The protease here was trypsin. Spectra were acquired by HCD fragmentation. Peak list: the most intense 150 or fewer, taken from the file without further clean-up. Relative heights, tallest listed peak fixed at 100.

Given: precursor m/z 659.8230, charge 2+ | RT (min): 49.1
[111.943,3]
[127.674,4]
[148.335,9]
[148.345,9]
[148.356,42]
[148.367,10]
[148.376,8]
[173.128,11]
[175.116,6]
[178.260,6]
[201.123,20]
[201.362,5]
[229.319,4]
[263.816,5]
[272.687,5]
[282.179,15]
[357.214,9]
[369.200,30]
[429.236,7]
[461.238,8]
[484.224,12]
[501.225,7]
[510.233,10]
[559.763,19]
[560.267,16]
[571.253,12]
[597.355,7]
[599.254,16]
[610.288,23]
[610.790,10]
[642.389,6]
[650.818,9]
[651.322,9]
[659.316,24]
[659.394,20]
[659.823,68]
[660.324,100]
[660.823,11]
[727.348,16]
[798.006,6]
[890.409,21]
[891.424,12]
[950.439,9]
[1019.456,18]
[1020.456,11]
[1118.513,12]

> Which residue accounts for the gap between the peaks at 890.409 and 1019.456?
Gap: 129.047 | Match: glutamate (E) | Residue mass: 129.043

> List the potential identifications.
VTVEYKDDHGR
Est. probability: 99%

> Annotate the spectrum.
a2 at 173.128, y1 at 175.116, b2 at 201.123, b3-H2O at 282.179, y3 at 369.200, b4 at 429.236, y4 at 484.224, y8-H2O++ at 501.225, y8++ at 510.233, y9++ at 559.763, y9++ isotope at 560.267, y5 at 599.254, y10++ at 610.288, y10++ isotope at 610.790, prec-H2O++ at 650.818, prec-H2O++ isotope at 651.322, prec++ at 659.823, prec++ isotope at 660.324, prec++ 2nd isotope at 660.823, y6 at 727.348, y7 at 890.409, b8 at 950.439, y8 at 1019.456, y8 isotope at 1020.456, y9 at 1118.513

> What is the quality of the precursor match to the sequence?
Error in ppm: +0.1 (calculated m/z 659.8229).